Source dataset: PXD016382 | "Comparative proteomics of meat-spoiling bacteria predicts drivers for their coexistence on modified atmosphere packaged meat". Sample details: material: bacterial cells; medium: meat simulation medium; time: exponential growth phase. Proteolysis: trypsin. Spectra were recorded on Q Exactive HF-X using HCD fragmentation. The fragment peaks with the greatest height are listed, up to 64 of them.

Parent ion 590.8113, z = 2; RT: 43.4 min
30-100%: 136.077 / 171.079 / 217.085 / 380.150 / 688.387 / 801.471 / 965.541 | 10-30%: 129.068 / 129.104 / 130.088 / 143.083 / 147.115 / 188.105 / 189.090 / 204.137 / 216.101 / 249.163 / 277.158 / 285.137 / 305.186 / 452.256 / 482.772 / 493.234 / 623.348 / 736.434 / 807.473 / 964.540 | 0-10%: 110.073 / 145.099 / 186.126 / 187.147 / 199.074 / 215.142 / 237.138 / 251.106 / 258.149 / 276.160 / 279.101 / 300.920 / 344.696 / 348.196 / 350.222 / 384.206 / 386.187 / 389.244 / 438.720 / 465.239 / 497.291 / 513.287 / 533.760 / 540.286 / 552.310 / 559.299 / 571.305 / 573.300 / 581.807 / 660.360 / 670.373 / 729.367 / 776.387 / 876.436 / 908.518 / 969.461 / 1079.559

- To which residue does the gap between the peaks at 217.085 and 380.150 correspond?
  Measured gap 163.065 versus residue mass 163.063: a match to tyrosine (Y).

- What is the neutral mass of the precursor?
  1179.608 Da, which is the difference m/z − 1.00728 multiplied by 2.

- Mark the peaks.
  147.12 y1 +K | 204.14 y2 +G | 305.19 y3 +T | 452.26 y4 +F | 688.39 y6 +VH | 344.70 y6++ | 801.47 y7 +L | 964.54 y8 +Y | 482.77 y8++ | 1079.56 y9 +D | 540.29 y9++ | 217.09 b2 +TD | 380.15 b3 +Y | 493.23 b4 +L | 729.37 b6 +VH | 876.44 b7 +F | 438.72 b7++ | 129.10 y1-H2O | 130.09 y1-NH3 | 186.13 y2-H2O | 571.31 y5-H2O | 670.37 y6-H2O | 199.07 b2-H2O | 189.09 a2 | 465.24 a4 | 581.81 prec-H2O++ | 237.14 VH internal | 249.16 YL-CO internal | 251.11 DY-CO internal | 277.16 YL internal | 279.10 DY internal | 285.14 HF internal | 350.22 LVH internal | 384.21 VHF internal | 386.19 HFT internal | 497.29 LVHF internal | 513.29 YLVH internal | 110.07 Imm-H | 136.08 Imm-Y

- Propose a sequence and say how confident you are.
  TDYLVHFTGK (99%)

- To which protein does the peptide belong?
  ABC-type quaternary amine transporter (KII88_06625, A0AB35G0B2, Leuconostoc gelidum), residues 251 to 260; it is shared, with other genes numbering 1.